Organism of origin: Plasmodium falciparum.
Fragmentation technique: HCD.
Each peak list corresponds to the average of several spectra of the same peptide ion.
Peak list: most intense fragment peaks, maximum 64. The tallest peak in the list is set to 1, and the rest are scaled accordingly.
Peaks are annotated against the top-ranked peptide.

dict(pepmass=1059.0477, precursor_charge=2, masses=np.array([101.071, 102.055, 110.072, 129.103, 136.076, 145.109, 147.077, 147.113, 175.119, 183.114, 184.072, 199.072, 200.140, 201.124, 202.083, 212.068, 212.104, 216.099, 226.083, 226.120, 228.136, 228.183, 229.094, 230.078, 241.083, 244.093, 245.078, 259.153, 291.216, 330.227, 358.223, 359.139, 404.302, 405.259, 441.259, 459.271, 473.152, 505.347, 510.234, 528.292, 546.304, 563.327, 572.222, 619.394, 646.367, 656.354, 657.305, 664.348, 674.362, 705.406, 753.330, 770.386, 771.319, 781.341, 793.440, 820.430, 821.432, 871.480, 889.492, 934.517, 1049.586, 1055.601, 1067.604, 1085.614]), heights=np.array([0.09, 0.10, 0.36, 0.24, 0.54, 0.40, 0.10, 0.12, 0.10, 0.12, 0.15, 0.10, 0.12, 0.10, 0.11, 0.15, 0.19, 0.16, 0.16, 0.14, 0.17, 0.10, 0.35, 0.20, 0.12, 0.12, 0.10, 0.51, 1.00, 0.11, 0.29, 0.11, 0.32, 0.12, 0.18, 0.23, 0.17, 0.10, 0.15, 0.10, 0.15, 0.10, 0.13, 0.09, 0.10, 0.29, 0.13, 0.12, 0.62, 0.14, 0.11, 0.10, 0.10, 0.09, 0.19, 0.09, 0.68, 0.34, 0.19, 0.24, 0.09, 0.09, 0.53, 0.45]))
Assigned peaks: {"291.216": "y1", "404.302": "y2", "505.347": "y3", "619.394": "y4", "259.153": "b1", "358.223": "b2", "459.271": "b3", "546.304": "b4", "674.362": "b5", "821.432": "b6", "934.517": "b7", "889.492": "y7-98", "1085.614": "y9-98", "441.259": "b3-18", "528.292": "b4-18", "656.354": "b5-18", "330.227": "a2", "646.367": "a5", "793.440": "a6", "183.114": "internal VT-18", "184.072": "internal SN-18", "201.124": "internal VT", "202.083": "internal SN", "216.099": "internal SQ", "229.094": "internal NN", "101.071": "imm. Q", "145.109": "intact tag"}
Peptide: (+144.10)-NVTSQFIPVS(+79.97)SNNTLK(+144.10)
Assignment confidence: 55%
Not ruled out: (+144.10)-NVTSQFIPVSS(+79.97)NNTLK(+144.10) (prob. 40%)
Localization is not certain.